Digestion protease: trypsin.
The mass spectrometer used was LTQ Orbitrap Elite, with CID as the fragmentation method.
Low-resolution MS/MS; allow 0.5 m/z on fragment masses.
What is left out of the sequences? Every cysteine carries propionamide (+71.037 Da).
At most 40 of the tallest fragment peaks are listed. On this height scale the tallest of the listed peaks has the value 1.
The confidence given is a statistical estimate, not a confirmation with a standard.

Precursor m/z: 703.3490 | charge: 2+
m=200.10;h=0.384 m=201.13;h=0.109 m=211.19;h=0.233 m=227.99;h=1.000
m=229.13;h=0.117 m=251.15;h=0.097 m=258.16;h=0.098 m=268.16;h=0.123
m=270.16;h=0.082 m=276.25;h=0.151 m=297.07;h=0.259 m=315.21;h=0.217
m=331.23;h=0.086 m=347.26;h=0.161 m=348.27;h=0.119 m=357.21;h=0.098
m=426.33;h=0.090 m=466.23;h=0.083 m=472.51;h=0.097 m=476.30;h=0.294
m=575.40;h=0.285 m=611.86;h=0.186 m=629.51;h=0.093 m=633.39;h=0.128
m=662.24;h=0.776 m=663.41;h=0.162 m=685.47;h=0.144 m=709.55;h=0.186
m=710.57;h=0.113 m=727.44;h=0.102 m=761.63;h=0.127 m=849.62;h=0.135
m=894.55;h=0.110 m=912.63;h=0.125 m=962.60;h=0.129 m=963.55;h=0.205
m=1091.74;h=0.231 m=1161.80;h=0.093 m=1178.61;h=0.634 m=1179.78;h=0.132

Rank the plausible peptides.
1. NLSENSVSVEAEK (0.90)

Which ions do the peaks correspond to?
200.10	a2
211.19	b2-NH3
258.16	y2-H2O
276.25	y2
315.21	b3
347.26	y3
426.33	b4-H2O
476.30	y4
575.40	y5
662.24	y6
663.41	y6 isotope
727.44	b7-NH3
962.60	y9
1178.61	y11
1179.78	y11 isotope